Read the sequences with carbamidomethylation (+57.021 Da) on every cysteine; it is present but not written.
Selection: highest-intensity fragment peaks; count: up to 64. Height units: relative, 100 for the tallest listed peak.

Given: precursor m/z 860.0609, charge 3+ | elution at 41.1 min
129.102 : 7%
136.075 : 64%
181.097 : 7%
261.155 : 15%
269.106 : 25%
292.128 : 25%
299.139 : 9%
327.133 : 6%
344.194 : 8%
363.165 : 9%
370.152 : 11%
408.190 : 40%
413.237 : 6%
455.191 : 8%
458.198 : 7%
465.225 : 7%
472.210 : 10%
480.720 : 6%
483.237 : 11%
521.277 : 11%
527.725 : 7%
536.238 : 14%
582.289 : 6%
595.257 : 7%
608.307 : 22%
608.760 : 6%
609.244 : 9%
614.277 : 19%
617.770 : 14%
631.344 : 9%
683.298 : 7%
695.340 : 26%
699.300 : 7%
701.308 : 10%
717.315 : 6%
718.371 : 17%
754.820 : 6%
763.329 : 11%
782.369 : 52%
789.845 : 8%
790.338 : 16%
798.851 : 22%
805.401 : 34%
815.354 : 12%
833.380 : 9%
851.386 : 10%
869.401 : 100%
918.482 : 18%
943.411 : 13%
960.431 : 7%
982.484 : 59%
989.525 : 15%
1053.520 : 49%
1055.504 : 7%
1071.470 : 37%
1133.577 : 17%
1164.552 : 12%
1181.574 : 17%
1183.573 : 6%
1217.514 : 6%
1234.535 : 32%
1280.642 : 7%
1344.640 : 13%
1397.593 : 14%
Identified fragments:
129.102: y1-H2O
136.075: imm. Y
261.155: y2
269.106: b2
292.128: internal QY
299.139: internal YY-CO
327.133: internal YY
344.194: y3-CH4SO
363.165: internal YQA
370.152: b3
408.190: y3
455.191: internal QYY
458.198: internal SNQQ
465.225: b4-H2O
472.210: b8^2
483.237: b4
521.277: y4
527.725: b9-NH3^2
536.238: b9^2
582.289: y11-H2O^2
608.307: y5
608.760: b10-H2O^2
614.277: b5
617.770: b10^2
683.298: b6-H2O
695.340: y6
699.300: b11^2
701.308: b6
718.371: y7-CH4SO
754.820: b12-NH3^2
763.329: b12^2
782.369: y7
789.845: b13-H2O^2
790.338: b13-NH3^2
798.851: b13^2
805.401: y8-CH4SO
815.354: b7
851.386: y8-H2O
869.401: y8
918.482: y9-CH4SO
943.411: b8
982.484: y9
989.525: y10-CH4SO
1053.520: y10
1071.470: b9
1164.552: y11-NH3
1181.574: y11
1217.514: b10-NH3
1234.535: b10
1280.642: y12-CH4SO
1344.640: y12
1397.593: b11
Likeliest peptide: MHTLMSNQQYYQALSSSSIM[Oxidation]NK (99%)
PTMs: oxidation on M20; Molecular formula: C108H172N30O37S3; Intensity explained: 91%; Protein's organism: Homo sapiens; Order not fixed by the main ion series: M1-H2, N21-K22

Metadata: Origin (species): Homo sapiens. Method used for fragmentation: HCD.